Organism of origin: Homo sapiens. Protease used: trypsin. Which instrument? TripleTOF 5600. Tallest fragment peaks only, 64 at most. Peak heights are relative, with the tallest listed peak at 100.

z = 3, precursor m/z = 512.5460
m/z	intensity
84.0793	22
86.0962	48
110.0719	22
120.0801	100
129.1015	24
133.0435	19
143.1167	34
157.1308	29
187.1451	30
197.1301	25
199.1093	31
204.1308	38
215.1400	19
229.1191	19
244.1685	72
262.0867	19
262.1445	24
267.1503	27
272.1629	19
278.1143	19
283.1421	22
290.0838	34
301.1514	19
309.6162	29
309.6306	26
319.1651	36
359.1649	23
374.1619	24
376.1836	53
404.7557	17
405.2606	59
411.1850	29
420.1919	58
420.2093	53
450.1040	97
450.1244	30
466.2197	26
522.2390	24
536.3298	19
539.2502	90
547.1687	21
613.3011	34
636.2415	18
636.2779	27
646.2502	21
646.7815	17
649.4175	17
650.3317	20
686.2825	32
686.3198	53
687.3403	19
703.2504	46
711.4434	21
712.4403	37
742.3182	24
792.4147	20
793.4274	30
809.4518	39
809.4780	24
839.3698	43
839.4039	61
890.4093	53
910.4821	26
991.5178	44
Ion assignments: 120.08 (imm. F); 129.10 (y1-18); 133.04 (a1); 262.09 (a2); 262.14 (y2); 290.08 (b2); 359.16 (y3-17); 376.18 (y3); 450.10 (b3); 539.25 (y4); 547.17 (b4); 646.25 (b5); 686.32 (y5); 703.25 (b6); 890.41 (y7)
Proposed sequence: C[Carbamidomethyl]EC[Carbamidomethyl]PVGFFYNDK
Estimated confidence: firm
Runners-up: -
Modified residues: carbamidomethylation on C1 and carbamidomethylation on C3 | Share of listed intensity explained: 31% | Protein match: Fibrillin-1 (FBN1, P35555) | Protein positions: 1791-1802 | Precursor neutral mass: 1534.616 Da | Order taken from the database: C1-E2, D11-K12